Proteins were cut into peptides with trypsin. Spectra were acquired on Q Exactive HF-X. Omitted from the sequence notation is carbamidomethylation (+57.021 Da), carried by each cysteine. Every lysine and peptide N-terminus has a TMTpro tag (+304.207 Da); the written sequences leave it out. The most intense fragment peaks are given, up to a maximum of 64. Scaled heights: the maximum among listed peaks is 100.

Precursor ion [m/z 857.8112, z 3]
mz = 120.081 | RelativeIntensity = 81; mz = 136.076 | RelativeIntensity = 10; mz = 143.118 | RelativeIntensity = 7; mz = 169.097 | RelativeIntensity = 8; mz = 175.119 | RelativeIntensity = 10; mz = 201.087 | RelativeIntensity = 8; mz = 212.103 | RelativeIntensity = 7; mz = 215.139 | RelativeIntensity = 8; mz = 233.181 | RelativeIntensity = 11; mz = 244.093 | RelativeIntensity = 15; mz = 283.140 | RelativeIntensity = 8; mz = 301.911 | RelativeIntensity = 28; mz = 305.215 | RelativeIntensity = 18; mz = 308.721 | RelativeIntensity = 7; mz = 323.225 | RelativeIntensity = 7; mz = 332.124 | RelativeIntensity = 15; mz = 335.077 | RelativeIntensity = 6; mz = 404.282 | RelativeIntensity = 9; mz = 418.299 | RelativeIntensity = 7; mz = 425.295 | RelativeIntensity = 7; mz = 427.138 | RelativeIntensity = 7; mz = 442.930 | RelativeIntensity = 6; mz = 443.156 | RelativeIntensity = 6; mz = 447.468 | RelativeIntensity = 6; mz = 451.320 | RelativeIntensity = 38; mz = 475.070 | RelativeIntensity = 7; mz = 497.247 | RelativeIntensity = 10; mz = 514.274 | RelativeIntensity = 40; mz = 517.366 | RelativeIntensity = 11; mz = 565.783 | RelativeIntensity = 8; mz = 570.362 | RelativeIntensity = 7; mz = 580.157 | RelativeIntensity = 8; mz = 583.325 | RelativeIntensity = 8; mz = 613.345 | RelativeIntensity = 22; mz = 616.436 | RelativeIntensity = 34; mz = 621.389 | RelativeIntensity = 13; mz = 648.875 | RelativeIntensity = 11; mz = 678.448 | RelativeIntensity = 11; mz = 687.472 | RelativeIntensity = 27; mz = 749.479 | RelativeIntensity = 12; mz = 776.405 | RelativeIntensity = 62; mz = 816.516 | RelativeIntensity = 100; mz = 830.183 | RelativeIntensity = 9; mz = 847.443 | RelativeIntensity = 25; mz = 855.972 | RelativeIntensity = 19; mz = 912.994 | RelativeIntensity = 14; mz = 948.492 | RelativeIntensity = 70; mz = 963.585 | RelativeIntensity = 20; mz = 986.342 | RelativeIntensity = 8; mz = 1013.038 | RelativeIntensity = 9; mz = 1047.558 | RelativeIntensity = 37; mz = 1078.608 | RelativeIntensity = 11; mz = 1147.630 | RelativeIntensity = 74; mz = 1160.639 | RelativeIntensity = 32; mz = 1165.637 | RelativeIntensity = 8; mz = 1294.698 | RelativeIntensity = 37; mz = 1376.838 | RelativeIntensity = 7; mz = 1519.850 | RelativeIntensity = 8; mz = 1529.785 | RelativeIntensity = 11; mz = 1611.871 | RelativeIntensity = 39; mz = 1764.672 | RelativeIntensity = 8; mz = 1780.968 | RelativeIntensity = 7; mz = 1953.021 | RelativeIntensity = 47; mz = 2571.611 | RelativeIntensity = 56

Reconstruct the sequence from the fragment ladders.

Precursor at m/z 857.8112 and 3+, hence neutral mass 2570.412 Da.

y fragments, read from the C-terminus, starting with one water and one proton (19.018):
y1 175.119: +156.101 = R
y ion 514.274: +339.155 = a gap that this step does not resolve
y ion 613.345: +99.071 = V
y ion 776.405: +163.060 = Y
y ion 847.443: +71.038 = A
y ion 948.492: +101.049 = T
y ion 1047.558: +99.066 = V
y ion 1160.639: +113.081 = L/I
Subtracting the last y ion from MH+: 1410.78 = a gap that this step does not resolve

Beginning at a proton (1.007), read the b ions from the N-terminus:
b1 404.282: +403.275 = V with the terminal +304.21
b2 517.366: +113.084 = L/I
b3 616.436: +99.070 = V
b4 687.472: +71.036 = A
b5 816.516: +129.044 = E
b6 963.585: +147.069 = F
b7 1078.608: +115.023 = D
b8 1165.637: +87.029 = S

Joining the ladders at b 1165.637 and y 1160.639: 246.15 = a gap, perhaps F + V

These steps get as far as VLVAEFDS[246.15]LVTAYV[339.155]R, leaving the gaps open. L stands for leucine or isoleucine, which have the same mass.

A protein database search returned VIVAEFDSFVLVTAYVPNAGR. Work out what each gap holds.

Gap 246.15 -> FV (246.137)
Gap 339.155 -> PNAG (339.154)
Total: 2570.407 Da calculated, 2570.412 Da from the precursor.

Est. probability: 0.99
Fragment ions:
- 175.12: y1
- 514.27: y5
- 613.35: y6
- 776.41: y7
- 847.44: y8
- 948.49: y9
- 1047.56: y10
- 1160.64: y11
- 404.28: b1
- 517.37: b2
- 616.44: b3
- 687.47: b4
- 816.52: b5
- 963.59: b6
- 1078.61: b7
- 1165.64: b8
- 497.25: y5-NH3
- 1147.63: b8-H2O
- 1294.70: b9-H2O
- 201.09: internal AE
- 212.10: internal PN
- 283.14: internal PNA
- 120.08: imm. F
- 136.08: imm. Y
- 305.22: tag ion